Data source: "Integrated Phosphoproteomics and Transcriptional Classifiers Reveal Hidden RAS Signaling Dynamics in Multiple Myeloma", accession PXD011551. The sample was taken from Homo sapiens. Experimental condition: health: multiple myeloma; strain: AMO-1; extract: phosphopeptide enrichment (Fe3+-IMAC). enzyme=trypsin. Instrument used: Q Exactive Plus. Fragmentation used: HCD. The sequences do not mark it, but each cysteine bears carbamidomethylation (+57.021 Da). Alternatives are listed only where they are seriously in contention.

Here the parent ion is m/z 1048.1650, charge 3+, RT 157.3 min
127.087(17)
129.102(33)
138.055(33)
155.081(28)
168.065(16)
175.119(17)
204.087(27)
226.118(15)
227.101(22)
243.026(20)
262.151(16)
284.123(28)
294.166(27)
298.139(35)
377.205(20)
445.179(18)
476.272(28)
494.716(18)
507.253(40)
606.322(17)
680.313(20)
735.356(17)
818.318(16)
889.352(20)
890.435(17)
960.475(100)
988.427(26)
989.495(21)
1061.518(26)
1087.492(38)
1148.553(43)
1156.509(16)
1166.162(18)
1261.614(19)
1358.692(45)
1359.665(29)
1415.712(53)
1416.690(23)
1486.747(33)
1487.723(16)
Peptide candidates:
1. RHT(ph)VEDAVVSQGPEAAGPLSTPQEVSASRS	99%
Modified residues: phosphorylation on T3
Error: +0.1 ppm
Bonds covered: 16 of 29
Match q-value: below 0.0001
Protein: Ankyrin repeat domain-containing protein 27 (ANKRD27, Q96NW4)
Protein positions: 1021-1050
Species: Homo sapiens
Neutral mass: 3141.473 Da
Residues whose order the peaks leave open: R1-H2, T3-D6, S10-G12, P13-A15, P18-L19, P22-Q23, S26-S28, R29-S30
Labelled peaks: 127.087 -> internal GP-CO, 155.081 -> internal GP, 226.118 -> internal PQ, 227.101 -> internal PE, 262.151 -> y2+, 284.123 -> internal GPE, 294.166 -> b2+, 298.139 -> internal PEA, 377.205 -> b3-H3PO4+, 445.179 -> b7++, 476.272 -> b4-H3PO4+, 494.716 -> b8++, 507.253 -> y5+, 606.322 -> y6+, 680.313 -> b12++, 735.356 -> y7+, 818.318 -> b6+, 889.352 -> b7+, 890.435 -> b8-H3PO4+, 960.475 -> y9+, 988.427 -> b8+, 1061.518 -> y10+, 1087.492 -> b9+, 1148.553 -> y11+, 1156.509 -> b10-H2O+, 1358.692 -> y13+, 1415.712 -> y14+, 1486.747 -> y15+, 1487.723 -> b14-H3PO4+